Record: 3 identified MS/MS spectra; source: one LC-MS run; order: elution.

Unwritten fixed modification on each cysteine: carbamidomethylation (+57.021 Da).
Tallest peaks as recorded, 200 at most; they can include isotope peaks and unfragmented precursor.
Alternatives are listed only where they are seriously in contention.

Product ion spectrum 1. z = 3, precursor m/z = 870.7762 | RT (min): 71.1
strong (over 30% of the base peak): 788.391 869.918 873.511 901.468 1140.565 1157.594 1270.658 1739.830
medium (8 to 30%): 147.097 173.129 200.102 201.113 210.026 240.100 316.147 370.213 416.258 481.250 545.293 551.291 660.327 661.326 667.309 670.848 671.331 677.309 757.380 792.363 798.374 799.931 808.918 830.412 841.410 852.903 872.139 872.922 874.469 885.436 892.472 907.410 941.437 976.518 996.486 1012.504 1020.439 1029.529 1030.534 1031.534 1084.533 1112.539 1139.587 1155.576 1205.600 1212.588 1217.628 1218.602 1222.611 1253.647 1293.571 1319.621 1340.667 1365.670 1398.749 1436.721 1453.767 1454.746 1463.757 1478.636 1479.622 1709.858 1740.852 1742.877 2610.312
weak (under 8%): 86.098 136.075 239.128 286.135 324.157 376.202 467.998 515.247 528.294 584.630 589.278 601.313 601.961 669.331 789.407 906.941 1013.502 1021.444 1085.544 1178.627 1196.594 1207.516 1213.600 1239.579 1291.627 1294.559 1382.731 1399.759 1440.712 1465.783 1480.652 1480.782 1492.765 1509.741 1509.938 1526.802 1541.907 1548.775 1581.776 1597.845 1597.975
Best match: SLDAQNKQQAQQIQQLQDELQR
Certainty: very strong, 99%
Other contenders: none close
Peak assignments: 901.47 y7 | 1157.59 y9 | 788.39 y6 | 1270.66 y10 | 1140.57 y9-17 | 1084.53 b10 | 1029.53 y8 | 1012.50 y8-17 | 1030.53 y8 13C | 1218.60 b21^2 | 2610.31 precursor | 1453.77 b13 | 1709.86 b15 | 1398.75 y11 | 1212.59 b11 | 173.13 a2 | 1340.67 b12 | 316.15 b3 | 545.29 y4 | 1139.59 y9-18 | 660.33 y5 | 1253.65 y10-17 | 416.26 y3 | 885.44 b8 | 1031.53 y8 13C2 | 200.10 int. AQ | 757.38 b7 | 996.49 b9-17 | 1205.60 y20^2 | 1436.72 b13-17 | 86.10 L/I immonium | 515.25 b5 | 1196.59 y20-18^2 | 1085.54 b10 13C | 1013.50 y8-17 13C | 1526.80 y12 | 1581.78 b14 | 1597.85 y13 | 1509.74 y12-17 | 1399.76 y11 13C | 1213.60 b11 13C

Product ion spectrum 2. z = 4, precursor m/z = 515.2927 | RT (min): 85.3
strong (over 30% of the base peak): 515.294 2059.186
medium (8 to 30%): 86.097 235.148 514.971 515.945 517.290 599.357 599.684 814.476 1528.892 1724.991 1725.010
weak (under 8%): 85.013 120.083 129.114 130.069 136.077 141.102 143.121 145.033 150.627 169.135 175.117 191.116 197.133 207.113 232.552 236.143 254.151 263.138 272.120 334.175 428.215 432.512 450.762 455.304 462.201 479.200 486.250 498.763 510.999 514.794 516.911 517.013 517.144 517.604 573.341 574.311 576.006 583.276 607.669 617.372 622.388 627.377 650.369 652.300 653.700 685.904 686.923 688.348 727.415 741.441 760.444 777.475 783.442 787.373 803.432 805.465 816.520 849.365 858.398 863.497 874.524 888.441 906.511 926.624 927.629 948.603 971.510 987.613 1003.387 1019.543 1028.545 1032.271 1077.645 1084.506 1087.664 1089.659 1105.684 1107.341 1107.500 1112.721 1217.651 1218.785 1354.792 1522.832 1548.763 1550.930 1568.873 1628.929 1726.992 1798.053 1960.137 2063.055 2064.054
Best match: VYAPVGTHETLLAYLVRR
Certainty: strong, 90%
Other contenders: none close
Peak assignments: 515.29 precursor^4 | 86.10 L/I immonium | 1528.89 y13 | 814.48 y14^2 | 235.15 a2 | 1724.99 y15 | 136.08 Y immonium | 263.14 b2 | 334.18 b3 | 617.37 y10^2 | 685.90 y11^2 | 760.44 y6-17 | 653.70 y17^3 | 129.11 R immonium | 175.12 y1 | 727.42 y12-18^2 | 777.48 y6 | 805.47 y14-18^2 | 254.15 int. PVG | 1087.66 y9-17

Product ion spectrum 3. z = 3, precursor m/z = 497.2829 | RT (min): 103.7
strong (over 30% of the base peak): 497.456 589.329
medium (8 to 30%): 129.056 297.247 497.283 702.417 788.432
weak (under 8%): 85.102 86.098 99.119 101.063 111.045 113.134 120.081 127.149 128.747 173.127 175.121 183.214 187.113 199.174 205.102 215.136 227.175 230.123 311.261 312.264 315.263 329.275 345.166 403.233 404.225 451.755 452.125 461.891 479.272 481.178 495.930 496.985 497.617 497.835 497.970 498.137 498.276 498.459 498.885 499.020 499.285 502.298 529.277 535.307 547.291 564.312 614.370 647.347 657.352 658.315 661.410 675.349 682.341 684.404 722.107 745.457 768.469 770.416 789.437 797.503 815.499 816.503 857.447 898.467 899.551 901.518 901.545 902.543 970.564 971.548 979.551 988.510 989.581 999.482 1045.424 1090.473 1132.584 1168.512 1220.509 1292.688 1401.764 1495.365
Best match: FGLSAAQLLSVVER
Certainty: very strong, 99%
Other contenders: none close
Peak assignments: 589.33 y5 | 497.28 precursor^3 | 702.42 y6 | 788.43 b8 | 86.10 L/I immonium | 675.35 b7 | 497.62 precursor^3 13C | 815.50 y7 | 502.30 y4 | 403.23 y3 | 499.29 y9-17^2 | 770.42 b8-18 | 901.52 b9 | 547.29 b6 | 658.32 b7-17 | 789.44 b8 13C | 529.28 b6-18 | 227.18 int. LL | 684.40 y6-18 | 120.08 F immonium | 205.10 b2 | 175.12 y1 | 816.50 y7 13C

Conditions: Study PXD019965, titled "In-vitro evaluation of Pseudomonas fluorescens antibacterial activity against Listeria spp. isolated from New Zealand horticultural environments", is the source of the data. Species: Pseudomonas fluorescens. Sample details: material: cells; medium: BHI broth; time: 24 h growth; extract: whole-cell lysate, tryptic digest. Digest: trypsin. Acquisition instrument: TripleTOF 6600.